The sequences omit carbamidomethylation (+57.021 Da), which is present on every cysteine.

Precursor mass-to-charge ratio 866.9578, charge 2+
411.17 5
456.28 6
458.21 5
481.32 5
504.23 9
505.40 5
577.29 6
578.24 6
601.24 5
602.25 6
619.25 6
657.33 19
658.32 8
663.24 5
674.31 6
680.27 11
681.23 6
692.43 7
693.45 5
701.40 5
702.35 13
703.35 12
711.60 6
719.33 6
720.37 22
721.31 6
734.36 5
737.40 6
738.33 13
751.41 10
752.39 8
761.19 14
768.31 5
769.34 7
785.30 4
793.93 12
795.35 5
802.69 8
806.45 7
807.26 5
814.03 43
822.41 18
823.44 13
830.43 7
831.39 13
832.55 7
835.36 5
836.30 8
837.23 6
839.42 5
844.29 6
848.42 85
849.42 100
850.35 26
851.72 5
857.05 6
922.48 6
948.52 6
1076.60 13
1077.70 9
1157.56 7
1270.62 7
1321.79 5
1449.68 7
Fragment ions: y7 657.33 | y9 922.48 | y12 1270.62 | y13^2+ 692.43 | y14^2+ 761.19 | b5 577.29 | b8 948.52 | b9 1076.60 | b15^2+ 793.93 | y8-NH3 768.31 | y7 iso1 658.32 | b9 iso1 1077.70
Matches:
1. LVHINAYHQPGVEAGK, 90%
Mods: none
Formula: C78H121N23O22
Monoisotopic mass: 1731.9057 Da
Precursor mass error: -2.7 ppm
Matched intensity: 15%
Cleavages seen: 8 of 15
Protein's organism: Myxococcus xanthus
Specificity: one end was not made by the enzyme

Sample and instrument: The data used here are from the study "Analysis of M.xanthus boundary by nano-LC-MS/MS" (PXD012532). Species: Myxococcus xanthus DK 1622. Proteomics of Myxococcus xanthus colony boundaries formed between wild-type DK1622 and the incompatible immunity mutant ΔMXAN_0049 on agar plates. Cells from the boundary zone are compared with cells from non-boundary interaction zones (DK1622 against DK1622 and ΔMXAN_0049 against ΔMXAN_0049), with three biological replicates each. Sample details: strain: DK1622; material: colony cells from interaction zone; medium: CTT agar (1.5%); pairing: wild type with wild type (non-boundary); genotype: wild type. Enzyme: trypsin. The spectra come from LTQ Orbitrap Velos, and fragmentation was by CID. Fragment tolerance: 0.5 m/z.